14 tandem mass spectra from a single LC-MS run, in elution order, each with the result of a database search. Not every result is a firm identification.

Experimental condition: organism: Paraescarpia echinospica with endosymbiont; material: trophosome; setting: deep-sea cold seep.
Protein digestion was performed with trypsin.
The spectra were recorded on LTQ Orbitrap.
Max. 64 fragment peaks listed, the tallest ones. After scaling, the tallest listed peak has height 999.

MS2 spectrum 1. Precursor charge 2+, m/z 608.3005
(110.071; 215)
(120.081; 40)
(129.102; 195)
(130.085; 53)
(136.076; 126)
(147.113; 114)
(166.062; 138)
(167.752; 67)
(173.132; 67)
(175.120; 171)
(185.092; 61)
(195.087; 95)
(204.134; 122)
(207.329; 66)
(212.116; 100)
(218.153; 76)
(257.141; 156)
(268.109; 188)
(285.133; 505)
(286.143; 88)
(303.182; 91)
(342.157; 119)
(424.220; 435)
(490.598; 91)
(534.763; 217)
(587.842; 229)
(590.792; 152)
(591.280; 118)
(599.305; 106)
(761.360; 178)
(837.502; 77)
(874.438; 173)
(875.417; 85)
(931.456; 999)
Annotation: y8 = 931.46, b2 = 285.13, y9++ = 534.76, immonium H = 110.07, y6 = 761.36, y7 = 874.44, y1 = 175.12, a2 = 257.14, b3 = 342.16, int HG = 195.09, y2 = 303.18, immonium F = 120.08
Peptide matches:
* FHGLSNQEQR	0.95
Chemical formula: C51H78N18O17 | Precursor mass error: +5.9 ppm

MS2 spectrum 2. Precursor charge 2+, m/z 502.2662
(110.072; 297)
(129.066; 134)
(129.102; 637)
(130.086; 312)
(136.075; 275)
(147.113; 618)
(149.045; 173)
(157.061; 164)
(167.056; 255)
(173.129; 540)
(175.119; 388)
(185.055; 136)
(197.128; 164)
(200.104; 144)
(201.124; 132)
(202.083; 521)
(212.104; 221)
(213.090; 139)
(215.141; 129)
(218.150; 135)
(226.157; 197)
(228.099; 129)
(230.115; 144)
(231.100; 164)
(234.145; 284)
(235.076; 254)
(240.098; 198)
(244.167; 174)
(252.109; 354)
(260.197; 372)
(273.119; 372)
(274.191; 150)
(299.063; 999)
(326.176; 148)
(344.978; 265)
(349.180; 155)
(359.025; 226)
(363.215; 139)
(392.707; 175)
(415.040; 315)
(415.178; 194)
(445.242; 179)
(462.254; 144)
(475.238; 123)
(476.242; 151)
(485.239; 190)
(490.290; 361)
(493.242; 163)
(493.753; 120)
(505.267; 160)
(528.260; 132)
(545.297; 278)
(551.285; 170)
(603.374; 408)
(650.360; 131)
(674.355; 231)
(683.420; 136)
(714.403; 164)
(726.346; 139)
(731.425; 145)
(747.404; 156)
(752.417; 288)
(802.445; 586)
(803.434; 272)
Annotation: y1-H2O = 129.10, y1 = 147.11, y2 = 260.20, b2 = 252.11, y1-NH3 = 130.09, immonium H = 110.07, y6 = 752.42, immonium Y = 136.08, b3 = 415.18, y7++ = 445.24, b4 = 528.26, prec-NH3++ = 493.75
Peptide matches:
* NHYLESIK	0.80
* anything else	0.20

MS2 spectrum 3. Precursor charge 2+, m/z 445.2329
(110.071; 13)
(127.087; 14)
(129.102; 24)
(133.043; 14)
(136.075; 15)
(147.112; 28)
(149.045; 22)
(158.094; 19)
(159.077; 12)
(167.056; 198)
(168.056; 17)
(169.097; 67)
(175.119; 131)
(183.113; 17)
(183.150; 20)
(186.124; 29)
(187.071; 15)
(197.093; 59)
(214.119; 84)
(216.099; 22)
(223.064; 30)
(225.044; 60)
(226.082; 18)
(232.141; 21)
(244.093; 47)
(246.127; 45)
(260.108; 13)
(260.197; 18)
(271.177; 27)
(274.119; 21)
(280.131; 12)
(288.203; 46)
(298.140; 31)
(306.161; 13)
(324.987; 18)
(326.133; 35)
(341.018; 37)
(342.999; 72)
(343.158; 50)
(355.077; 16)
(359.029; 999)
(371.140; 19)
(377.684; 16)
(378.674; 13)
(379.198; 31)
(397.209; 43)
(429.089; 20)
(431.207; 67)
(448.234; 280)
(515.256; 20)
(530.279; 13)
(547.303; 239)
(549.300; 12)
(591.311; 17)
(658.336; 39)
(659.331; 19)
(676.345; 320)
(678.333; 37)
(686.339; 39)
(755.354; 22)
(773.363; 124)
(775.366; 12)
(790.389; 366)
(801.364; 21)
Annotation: y6 = 790.39, y5 = 676.35, y3 = 448.23, y4 = 547.30, y1 = 175.12, y6-NH3 = 773.36, b2 = 214.12, y3-NH3 = 431.21, b2-NH3 = 197.09, b3 = 343.16, int NE = 244.09, y2 = 288.20, y5-H2O = 658.34, b3-NH3 = 326.13, a2 = 186.12, y2-NH3 = 271.18, int NE-CO = 216.10, y1-NH3 = 158.09, int NE-H2O = 226.08, immonium C(cam) = 133.04, y4-NH3 = 530.28, int VC[+57.0215] = 260.11
Peptide matches:
* VNEVC[+57.0215]LR	0.98
Chemical formula: C36H64N12O12S | Precursor mass error: +2.8 ppm

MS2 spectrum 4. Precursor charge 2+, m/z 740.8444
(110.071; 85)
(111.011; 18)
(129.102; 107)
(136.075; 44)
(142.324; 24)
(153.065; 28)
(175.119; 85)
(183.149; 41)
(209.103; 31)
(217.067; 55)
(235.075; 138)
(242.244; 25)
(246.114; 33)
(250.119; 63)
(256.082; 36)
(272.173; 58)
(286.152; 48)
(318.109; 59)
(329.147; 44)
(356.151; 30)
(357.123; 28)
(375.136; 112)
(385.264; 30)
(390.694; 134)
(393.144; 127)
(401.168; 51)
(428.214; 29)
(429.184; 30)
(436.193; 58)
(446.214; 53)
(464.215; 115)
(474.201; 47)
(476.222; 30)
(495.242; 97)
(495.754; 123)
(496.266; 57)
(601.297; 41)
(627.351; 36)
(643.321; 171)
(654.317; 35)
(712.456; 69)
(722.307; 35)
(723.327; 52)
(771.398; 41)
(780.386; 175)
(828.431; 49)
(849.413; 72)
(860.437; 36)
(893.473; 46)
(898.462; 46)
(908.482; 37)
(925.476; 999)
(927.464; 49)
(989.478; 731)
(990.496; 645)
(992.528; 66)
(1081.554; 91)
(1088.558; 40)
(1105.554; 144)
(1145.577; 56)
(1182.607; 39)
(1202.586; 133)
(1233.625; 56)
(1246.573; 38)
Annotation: y9-CH4SO = 925.48, y9 = 989.48, y5-H2O = 643.32, b2 = 235.08, b4 = 393.14, b4-H2O = 375.14, y9++ = 495.24, y1 = 175.12, b3-H2O = 318.11, y2 = 272.17, y11 = 1145.58, b2-H2O = 217.07, b5-H2O = 474.20, b4-CH4SO = 329.15, y10 = 1088.56, y3 = 385.26, b5-CH4SO = 428.21
Peptide matches:
* M[+15.9949]STGVPGSSM[+15.9949]ELPR	0.85
* anything else	0.15
Chemical formula: C59H101N17O23S2 | Precursor mass error: +3.0 ppm

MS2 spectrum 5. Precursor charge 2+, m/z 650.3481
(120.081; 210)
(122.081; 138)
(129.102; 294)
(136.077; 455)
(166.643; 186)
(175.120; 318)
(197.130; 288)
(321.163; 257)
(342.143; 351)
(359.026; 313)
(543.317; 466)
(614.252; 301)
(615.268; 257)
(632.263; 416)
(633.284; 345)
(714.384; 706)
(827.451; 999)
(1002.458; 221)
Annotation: nothing assigned
Peptide matches: unidentified

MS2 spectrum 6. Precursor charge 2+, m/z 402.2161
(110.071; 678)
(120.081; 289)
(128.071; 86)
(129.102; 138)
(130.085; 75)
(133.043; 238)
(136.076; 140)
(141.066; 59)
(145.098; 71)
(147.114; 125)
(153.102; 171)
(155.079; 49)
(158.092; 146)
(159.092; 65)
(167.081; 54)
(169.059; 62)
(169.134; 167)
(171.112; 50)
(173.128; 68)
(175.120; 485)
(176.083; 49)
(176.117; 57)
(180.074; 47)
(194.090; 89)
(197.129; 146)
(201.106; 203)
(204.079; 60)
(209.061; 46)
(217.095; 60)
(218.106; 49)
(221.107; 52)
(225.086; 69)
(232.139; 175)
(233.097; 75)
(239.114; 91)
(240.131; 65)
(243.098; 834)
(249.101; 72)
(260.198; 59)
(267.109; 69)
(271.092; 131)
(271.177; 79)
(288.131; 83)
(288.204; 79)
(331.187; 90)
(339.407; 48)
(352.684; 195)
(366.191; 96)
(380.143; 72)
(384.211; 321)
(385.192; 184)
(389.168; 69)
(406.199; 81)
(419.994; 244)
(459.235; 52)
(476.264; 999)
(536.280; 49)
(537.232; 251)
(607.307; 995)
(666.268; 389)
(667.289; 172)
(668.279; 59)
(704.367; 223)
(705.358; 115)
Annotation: y4 = 476.26, y5 = 607.31, y1 = 175.12, y6 = 704.37, y6++ = 352.68, b4 = 385.19, a2 = 169.13, y1-NH3 = 158.09, b2 = 197.13, y2-NH3 = 271.18, y2 = 288.20, y4-NH3 = 459.24
Peptide matches:
* VPMGMLR	0.90
Chemical formula: C34H62N10O8S2 | Precursor mass error: -2.1 ppm

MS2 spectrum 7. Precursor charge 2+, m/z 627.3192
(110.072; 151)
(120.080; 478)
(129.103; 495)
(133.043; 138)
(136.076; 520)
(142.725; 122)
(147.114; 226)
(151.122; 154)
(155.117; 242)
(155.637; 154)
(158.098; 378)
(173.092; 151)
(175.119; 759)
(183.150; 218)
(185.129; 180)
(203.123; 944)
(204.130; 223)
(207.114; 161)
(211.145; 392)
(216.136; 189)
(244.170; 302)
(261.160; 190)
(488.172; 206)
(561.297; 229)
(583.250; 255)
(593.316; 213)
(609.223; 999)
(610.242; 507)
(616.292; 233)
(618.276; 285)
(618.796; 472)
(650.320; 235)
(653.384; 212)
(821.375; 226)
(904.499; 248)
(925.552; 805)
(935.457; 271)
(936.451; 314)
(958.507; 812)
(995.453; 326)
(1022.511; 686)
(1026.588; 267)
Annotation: nothing assigned
Peptide matches: unidentified

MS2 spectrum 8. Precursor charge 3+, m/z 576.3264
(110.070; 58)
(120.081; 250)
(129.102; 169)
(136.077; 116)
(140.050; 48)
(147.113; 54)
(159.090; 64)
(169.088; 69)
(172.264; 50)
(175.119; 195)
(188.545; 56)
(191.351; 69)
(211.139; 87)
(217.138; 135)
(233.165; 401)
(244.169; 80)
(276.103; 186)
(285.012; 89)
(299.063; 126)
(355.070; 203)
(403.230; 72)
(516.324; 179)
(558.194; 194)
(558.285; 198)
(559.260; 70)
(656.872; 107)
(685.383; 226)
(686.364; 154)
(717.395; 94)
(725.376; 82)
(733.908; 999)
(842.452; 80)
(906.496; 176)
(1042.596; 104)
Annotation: y13++ = 733.91, a2 = 233.17, immonium F = 120.08, b6 = 685.38, y1 = 175.12, y4 = 516.32, y11++ = 656.87, y9 = 1042.60, y3 = 403.23
Peptide matches:
* IFPGNRPTNTLLLDR	0.90
Chemical formula: C77H127N23O22 | Precursor mass error: +2.8 ppm

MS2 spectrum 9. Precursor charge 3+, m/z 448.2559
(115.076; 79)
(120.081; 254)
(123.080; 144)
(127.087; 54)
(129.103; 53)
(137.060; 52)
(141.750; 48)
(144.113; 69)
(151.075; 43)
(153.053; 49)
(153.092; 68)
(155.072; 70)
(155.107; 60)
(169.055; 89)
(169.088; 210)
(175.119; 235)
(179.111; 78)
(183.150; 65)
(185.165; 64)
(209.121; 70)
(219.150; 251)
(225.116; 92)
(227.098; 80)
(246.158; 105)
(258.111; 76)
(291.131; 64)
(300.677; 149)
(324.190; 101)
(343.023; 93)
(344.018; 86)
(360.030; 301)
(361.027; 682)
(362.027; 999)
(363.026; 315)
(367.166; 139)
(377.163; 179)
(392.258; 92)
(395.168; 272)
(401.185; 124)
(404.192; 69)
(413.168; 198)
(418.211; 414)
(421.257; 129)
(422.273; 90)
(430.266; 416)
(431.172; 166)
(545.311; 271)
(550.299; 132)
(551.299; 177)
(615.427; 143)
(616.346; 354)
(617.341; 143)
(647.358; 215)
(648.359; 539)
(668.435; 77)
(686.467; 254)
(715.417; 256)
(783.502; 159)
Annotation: nothing assigned
Peptide matches: no peptide assigned

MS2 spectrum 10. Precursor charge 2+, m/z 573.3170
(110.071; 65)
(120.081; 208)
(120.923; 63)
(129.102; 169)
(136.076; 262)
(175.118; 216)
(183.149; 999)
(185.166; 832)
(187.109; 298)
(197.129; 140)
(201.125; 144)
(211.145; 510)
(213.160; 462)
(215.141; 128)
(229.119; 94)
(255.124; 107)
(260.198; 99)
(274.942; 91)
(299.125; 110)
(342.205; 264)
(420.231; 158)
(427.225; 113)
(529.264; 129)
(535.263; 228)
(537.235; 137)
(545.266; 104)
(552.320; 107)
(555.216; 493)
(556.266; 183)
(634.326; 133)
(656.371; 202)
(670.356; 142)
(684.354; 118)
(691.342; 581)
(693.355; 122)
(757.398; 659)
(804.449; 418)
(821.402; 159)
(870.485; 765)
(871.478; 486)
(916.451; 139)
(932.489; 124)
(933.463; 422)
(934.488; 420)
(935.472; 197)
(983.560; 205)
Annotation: a2 = 185.17, y6 = 691.34, b2 = 213.16, y8 = 933.46, b3 = 342.21, y4 = 535.26, y1-H2O = 129.10, y3 = 420.23, y8-NH3 = 916.45, y5 = 634.33, y2 = 260.20
Peptide matches:
* LVEIGVDC[+57.0215]LK	0.98
Chemical formula: C50H88N12O16S | Precursor mass error: +2.8 ppm

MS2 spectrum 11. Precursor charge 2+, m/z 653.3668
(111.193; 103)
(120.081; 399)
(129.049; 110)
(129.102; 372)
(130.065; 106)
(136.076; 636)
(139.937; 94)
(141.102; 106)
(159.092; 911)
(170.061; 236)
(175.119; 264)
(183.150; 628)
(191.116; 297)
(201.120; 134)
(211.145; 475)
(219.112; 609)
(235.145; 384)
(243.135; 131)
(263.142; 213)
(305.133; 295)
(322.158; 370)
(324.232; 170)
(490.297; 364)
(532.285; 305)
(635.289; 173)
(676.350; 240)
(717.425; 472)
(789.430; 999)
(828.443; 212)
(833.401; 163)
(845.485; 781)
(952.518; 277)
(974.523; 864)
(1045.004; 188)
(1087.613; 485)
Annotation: y8 = 974.52, y7 = 845.49, b2 = 219.11, y9 = 1087.61, y6 = 717.43, immonium F = 120.08, y4 = 490.30, a2 = 191.12, y1 = 175.12
Peptide matches:
* FALEQNITTLR	0.95
Chemical formula: C58H96N16O18 | Precursor mass error: +7.8 ppm

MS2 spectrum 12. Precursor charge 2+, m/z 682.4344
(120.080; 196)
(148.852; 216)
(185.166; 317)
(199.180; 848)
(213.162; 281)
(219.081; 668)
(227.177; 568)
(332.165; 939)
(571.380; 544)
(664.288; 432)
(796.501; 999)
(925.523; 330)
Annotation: y7 = 796.50, a2 = 199.18, b2 = 227.18, y5 = 571.38, y8 = 925.52, int LV-CO = 185.17, int LV = 213.16
Peptide matches:
* IILVEPQPLLTK	0.90
Chemical formula: C65H114N14O17 | Precursor mass error: +4.1 ppm

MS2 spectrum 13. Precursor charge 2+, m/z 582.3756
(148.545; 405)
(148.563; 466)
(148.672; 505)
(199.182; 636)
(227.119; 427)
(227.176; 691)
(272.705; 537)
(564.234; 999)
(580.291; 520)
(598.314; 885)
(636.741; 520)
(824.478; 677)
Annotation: y6 = 598.31, b2 = 227.18, y8 = 824.48, a2 = 199.18
Peptide matches:
* LLILLPADAPK	0.65
* anything else	0.35

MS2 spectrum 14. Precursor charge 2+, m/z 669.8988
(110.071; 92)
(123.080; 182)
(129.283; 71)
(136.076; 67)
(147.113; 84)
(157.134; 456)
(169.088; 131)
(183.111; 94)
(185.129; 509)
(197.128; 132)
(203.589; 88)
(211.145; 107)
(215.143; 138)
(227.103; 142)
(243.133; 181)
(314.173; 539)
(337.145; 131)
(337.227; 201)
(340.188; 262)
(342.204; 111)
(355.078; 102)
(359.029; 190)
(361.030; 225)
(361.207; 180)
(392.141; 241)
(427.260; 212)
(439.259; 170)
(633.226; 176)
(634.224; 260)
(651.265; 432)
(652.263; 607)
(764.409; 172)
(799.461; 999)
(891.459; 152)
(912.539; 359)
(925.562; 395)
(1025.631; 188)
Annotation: y7 = 799.46, b3 = 314.17, b2 = 185.13, a2 = 157.13, y8 = 912.54, int LPE = 340.19, b4 = 427.26, y9 = 1025.63, int LE = 243.13, y3 = 361.21, int PELV = 439.26, int PE = 227.10, int ELV = 342.20, int LP = 211.15, y1 = 147.11
Peptide matches:
* ALELLPELVVDK	0.90
Chemical formula: C62H107N13O19 | Precursor mass error: +1.8 ppm